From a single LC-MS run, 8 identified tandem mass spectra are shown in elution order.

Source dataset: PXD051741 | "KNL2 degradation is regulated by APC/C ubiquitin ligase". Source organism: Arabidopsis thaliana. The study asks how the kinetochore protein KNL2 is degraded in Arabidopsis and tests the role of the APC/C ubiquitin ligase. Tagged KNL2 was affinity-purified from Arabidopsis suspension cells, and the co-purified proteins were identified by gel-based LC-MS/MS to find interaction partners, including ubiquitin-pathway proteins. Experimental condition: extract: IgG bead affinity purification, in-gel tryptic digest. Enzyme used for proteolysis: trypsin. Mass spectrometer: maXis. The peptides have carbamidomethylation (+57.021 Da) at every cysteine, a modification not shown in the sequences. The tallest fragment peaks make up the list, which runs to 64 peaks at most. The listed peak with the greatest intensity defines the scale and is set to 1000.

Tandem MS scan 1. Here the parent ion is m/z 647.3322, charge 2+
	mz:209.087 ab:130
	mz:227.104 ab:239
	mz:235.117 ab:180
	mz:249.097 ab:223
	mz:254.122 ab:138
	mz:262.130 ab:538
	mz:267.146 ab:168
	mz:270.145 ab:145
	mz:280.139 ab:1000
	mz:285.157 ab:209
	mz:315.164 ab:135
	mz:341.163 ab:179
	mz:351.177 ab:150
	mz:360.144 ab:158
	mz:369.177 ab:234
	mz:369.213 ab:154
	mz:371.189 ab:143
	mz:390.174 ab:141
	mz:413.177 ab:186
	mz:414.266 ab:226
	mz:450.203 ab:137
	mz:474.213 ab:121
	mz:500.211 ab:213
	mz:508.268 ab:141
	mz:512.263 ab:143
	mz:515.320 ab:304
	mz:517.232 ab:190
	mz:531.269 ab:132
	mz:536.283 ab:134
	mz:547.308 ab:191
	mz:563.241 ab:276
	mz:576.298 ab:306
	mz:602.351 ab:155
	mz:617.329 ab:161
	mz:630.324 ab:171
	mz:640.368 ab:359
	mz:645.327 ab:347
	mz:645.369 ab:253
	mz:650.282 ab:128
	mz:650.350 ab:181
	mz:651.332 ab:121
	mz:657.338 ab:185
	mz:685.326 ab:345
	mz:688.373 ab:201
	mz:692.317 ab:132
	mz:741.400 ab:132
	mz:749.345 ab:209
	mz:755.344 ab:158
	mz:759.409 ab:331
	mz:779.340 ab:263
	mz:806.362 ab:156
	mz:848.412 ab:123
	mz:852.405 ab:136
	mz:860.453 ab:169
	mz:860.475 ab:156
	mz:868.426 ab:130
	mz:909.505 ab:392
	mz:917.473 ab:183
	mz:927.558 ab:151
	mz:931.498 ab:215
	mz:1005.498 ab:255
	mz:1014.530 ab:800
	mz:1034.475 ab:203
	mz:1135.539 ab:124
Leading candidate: AAHPEWSPSAIK
Certainty: 0.99
Elemental formula: C59H88N16O17; Precursor mass error: -1.1 ppm; Precursor neutral mass: 1292.650 Da
Peak identities:
262.130,b3-H2O
280.139,b3
369.213,int(PSAI)
390.174,b7^2
500.211,int(PEWS)
515.320,y5
576.298,y10^2
602.351,y6
692.317,b6
779.340,b7
917.473,y8
1014.530,y9
1034.475,b10

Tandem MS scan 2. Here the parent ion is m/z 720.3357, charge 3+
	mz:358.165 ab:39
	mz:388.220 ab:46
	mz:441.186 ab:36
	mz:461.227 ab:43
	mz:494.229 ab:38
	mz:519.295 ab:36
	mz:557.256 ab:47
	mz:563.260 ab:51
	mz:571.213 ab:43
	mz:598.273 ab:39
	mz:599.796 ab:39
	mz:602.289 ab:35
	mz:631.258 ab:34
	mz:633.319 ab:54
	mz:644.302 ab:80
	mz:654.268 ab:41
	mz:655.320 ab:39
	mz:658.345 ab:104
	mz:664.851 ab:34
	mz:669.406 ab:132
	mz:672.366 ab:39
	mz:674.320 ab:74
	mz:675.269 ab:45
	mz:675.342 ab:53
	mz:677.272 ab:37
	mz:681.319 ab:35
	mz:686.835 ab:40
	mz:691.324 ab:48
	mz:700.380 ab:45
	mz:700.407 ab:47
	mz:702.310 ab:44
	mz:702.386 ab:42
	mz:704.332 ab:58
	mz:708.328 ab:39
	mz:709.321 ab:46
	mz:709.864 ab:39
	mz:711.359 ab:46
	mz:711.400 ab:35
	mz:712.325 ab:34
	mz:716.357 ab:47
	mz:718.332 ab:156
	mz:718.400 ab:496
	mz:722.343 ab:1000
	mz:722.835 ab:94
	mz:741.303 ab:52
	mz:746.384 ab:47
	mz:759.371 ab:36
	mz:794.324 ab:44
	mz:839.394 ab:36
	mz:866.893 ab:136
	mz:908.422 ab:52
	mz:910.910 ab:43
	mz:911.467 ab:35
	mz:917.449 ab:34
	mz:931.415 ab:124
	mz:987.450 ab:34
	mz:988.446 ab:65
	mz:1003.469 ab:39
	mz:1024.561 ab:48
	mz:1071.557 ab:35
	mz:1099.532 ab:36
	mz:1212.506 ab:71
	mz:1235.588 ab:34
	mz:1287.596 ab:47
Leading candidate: SPLETDTQPGESHVNFGESK
Certainty: 0.90
Elemental formula: C91H139N25O36; Precursor mass error: +1.8 ppm; Precursor neutral mass: 2157.985 Da
Peak identities:
494.229,y9-NH3^2
644.302,y12^2
681.319,y6
691.324,y19^3
708.328,y13^2
866.893,y16^2
917.449,y8
931.415,y17^2
987.450,y9-NH3
1287.596,y12

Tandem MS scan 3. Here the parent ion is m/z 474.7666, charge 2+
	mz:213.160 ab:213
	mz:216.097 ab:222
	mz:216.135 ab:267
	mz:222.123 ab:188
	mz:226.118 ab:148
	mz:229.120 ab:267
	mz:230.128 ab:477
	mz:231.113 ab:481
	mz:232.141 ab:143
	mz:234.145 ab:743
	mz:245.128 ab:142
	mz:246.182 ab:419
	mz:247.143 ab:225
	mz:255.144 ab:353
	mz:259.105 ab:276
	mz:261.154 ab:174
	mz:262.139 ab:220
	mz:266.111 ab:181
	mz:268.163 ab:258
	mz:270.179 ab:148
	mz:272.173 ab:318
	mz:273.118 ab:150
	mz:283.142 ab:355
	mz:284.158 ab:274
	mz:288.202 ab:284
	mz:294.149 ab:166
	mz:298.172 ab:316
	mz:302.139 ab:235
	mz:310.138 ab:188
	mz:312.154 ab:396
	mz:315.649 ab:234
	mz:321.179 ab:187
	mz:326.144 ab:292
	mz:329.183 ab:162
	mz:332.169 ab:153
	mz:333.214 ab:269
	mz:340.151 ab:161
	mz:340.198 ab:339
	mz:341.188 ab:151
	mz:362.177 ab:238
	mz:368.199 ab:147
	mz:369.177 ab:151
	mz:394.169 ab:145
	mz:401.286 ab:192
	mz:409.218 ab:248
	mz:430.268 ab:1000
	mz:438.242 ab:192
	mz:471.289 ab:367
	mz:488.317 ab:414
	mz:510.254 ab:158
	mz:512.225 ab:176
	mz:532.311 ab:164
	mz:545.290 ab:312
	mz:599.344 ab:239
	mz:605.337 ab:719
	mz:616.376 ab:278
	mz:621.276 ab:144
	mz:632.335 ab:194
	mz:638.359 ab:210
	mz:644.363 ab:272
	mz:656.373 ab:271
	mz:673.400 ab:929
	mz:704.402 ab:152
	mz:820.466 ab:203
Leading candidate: QFGQSLLR
Certainty: 0.99
Elemental formula: C42H69N13O12; Precursor mass error: -0.2 ppm; Protein: Chaperone protein ClpB4, mitochondrial (CLPB4, Q8VYJ7); Precursor neutral mass: 947.519 Da
Peak identities:
259.105,b2-NH3
288.202,y2
401.286,y3
471.289,y4-NH3
488.317,y4
599.344,y5-NH3
616.376,y5
656.373,y6-NH3
673.400,y6
820.466,y7

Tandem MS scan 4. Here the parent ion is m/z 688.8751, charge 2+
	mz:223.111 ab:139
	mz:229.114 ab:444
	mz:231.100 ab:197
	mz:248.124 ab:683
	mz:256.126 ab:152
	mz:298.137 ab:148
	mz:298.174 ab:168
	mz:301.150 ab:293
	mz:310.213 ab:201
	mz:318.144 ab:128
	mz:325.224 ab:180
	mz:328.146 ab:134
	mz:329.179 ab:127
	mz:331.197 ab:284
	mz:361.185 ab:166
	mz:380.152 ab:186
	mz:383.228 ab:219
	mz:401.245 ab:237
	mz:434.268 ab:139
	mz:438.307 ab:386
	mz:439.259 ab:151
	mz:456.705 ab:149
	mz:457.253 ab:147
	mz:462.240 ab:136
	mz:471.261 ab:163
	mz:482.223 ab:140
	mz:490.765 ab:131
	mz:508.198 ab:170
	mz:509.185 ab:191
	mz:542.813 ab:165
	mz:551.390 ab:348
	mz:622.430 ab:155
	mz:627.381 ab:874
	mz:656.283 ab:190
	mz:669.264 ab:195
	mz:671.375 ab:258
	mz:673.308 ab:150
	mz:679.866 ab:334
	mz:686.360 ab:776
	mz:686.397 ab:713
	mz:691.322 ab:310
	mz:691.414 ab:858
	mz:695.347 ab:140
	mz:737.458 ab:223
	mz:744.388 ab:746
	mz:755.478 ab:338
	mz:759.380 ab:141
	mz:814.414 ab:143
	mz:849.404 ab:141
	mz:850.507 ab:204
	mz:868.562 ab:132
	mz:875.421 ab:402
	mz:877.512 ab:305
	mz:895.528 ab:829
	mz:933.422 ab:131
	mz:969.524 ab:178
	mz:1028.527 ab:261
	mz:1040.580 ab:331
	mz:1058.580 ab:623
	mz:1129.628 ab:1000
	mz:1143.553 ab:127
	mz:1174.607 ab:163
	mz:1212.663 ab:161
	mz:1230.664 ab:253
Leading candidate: SYEEIKPEIIR
Certainty: 0.90
Elemental formula: C62H101N15O20; Precursor mass error: +0.7 ppm; Precursor neutral mass: 1375.736 Da
Peak identities:
223.111,a2
380.152,b3
509.185,b4
627.381,y5
679.866,prec-H2O^2
737.458,y6-H2O
755.478,y6
868.562,y7

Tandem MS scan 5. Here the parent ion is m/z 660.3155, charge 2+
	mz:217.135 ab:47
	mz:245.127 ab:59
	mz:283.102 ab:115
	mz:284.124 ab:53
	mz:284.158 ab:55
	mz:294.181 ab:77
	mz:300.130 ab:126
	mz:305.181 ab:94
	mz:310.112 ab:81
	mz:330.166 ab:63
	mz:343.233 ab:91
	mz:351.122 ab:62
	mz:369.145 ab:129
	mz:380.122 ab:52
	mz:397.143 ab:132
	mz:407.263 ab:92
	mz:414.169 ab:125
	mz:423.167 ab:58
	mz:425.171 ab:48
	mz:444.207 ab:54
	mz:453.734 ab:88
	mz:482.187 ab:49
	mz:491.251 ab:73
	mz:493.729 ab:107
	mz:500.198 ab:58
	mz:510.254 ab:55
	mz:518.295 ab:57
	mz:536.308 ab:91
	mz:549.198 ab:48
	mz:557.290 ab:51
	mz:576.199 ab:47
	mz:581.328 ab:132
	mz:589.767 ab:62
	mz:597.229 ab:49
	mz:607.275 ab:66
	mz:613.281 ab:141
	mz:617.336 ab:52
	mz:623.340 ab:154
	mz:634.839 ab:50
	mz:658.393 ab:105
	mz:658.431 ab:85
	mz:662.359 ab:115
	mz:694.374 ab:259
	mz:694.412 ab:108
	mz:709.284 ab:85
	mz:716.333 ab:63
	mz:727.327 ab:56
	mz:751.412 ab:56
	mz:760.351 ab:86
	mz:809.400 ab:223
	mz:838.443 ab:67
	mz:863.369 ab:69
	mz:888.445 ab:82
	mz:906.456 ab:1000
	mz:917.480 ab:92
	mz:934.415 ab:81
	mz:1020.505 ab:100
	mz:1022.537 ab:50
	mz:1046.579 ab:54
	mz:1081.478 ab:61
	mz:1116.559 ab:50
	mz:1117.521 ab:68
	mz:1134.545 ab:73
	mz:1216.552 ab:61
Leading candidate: NANNPDASELFK
Certainty: 0.99
Elemental formula: C56H86N16O21; Precursor mass error: +0.8 ppm; Precursor neutral mass: 1318.616 Da
Peak identities:
283.102,b3-NH3
284.124,int(PDA)
294.181,y2
300.130,b3
330.166,int(SEL)
397.143,b4-NH3
407.263,y3
414.169,b4
453.734,y8^2
500.198,int(PDASE)
518.295,y4-H2O
536.308,y4
613.281,int(PDASEL)
623.340,y5
694.374,y6
809.400,y7
888.445,y8-H2O
906.456,y8
1020.505,y9
1117.521,y10-NH3
1134.545,y10

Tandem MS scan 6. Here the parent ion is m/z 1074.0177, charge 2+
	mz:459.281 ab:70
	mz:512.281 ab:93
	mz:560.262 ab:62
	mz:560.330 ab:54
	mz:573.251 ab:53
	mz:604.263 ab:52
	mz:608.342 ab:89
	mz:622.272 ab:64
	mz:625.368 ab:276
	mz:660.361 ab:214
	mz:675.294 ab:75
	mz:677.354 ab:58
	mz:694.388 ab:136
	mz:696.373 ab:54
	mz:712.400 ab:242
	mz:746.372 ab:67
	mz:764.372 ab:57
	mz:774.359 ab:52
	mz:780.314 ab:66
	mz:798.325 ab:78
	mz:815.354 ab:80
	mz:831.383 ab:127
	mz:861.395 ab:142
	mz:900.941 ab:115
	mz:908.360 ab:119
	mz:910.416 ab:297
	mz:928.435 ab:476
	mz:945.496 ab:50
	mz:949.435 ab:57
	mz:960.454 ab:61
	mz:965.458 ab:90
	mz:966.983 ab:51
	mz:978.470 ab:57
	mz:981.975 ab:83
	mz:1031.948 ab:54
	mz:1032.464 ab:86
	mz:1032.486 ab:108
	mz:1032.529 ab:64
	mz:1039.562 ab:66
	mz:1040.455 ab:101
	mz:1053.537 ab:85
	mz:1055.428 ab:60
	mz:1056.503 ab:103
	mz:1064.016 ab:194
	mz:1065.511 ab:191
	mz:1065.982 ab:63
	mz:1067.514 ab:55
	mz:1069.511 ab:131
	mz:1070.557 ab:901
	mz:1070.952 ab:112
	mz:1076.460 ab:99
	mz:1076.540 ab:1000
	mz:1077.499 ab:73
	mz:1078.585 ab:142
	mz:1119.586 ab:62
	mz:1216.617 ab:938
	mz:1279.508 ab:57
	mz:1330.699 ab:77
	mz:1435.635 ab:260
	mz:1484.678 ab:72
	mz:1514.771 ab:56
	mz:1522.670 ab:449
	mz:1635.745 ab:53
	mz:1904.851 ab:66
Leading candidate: IAQQALSPENTYGVDSGGDPK
Certainty: 0.90
Elemental formula: C91H143N25O35; Precursor mass error: +1.4 ppm; Precursor neutral mass: 2146.021 Da
Peak identities:
512.281,b5
560.262,y6
608.342,b6-NH3
625.368,b6
675.294,y7
694.388,b7-H2O
712.400,b7
774.359,y8
831.383,y9
1065.511,prec-NH3^2
1077.499,y11-H2O
1435.635,y14
1522.670,y15
1635.745,y16

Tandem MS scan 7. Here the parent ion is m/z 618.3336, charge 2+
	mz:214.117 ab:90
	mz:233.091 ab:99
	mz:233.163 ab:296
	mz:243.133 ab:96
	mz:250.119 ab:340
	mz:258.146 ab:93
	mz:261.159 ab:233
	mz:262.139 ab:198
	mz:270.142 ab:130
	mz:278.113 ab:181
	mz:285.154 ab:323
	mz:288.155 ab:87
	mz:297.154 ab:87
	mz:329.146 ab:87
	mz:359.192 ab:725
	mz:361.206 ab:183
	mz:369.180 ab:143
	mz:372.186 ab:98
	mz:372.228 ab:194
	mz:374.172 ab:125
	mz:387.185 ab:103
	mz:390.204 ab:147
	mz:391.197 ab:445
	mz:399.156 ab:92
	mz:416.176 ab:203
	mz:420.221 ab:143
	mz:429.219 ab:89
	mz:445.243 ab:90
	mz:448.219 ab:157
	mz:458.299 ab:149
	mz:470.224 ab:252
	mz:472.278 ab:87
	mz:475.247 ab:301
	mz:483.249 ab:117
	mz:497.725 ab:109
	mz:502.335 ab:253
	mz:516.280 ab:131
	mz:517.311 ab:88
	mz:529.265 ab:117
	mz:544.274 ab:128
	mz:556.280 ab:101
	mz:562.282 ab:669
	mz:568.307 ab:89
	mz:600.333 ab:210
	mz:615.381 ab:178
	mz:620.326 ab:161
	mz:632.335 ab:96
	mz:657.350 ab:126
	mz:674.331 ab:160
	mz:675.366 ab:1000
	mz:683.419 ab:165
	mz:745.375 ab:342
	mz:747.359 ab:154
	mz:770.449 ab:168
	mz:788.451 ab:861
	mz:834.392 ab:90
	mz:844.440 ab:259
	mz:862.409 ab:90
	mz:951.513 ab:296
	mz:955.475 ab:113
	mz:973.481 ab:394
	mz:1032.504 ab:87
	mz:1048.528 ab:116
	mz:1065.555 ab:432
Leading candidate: AVNYLLSNVDK
Certainty: 0.99
Elemental formula: C55H90N14O18; Precursor mass error: -2.5 ppm; Precursor neutral mass: 1234.653 Da
Peak identities:
262.139,y2
285.154,b3
329.146,int(NVD)
361.206,y3
391.197,int(NYL)
416.176,int(SNVD)
420.221,a4
448.219,b4
475.247,y4
544.274,b5-NH3
562.282,y5
675.366,y6
788.451,y7
951.513,y8
1048.528,y9-NH3
1065.555,y9
Likely co-fragmented peptide: FIEVASVEPDK/2 at m/z 617.32, with b2 261.159, y3 359.192, b3 390.204, y6 674.331, y7 745.375, y8 844.440, y9 973.481

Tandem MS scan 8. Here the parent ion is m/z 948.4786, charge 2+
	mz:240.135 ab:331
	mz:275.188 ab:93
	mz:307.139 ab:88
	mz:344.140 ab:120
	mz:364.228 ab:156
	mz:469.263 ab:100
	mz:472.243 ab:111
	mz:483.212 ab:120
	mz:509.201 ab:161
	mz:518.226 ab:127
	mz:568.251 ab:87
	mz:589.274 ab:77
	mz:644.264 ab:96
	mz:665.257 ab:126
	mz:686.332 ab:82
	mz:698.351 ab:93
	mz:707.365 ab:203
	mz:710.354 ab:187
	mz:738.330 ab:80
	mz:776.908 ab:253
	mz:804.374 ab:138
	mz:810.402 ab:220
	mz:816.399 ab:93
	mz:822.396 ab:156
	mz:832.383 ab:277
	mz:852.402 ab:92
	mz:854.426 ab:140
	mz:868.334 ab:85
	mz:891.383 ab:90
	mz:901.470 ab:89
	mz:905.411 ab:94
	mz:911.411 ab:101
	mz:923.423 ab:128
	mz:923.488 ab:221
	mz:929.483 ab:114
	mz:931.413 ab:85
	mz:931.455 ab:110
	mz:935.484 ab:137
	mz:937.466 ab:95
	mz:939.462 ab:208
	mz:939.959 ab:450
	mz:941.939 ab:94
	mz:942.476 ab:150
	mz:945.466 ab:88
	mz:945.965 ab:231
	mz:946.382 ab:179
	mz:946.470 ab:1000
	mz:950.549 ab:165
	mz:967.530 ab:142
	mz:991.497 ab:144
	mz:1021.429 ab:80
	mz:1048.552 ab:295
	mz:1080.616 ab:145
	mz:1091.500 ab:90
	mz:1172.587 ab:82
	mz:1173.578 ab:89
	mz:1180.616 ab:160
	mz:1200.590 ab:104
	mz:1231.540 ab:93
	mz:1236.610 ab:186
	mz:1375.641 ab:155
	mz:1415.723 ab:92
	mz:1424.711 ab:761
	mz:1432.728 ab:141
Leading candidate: DVEKPFTNLEYTGINR
Certainty: 0.90
Elemental formula: C84H130N22O28; Precursor mass error: +0.1 ppm; Precursor neutral mass: 1894.943 Da
Peak identities:
344.140,b3
472.243,b4
698.351,b6-H2O
710.354,b12-H2O^2
776.908,y13^2
852.402,b15-H2O^2
931.455,b8
939.462,prec-H2O^2
939.959,prec-NH3^2
1173.578,b10
1180.616,y10
1424.711,y12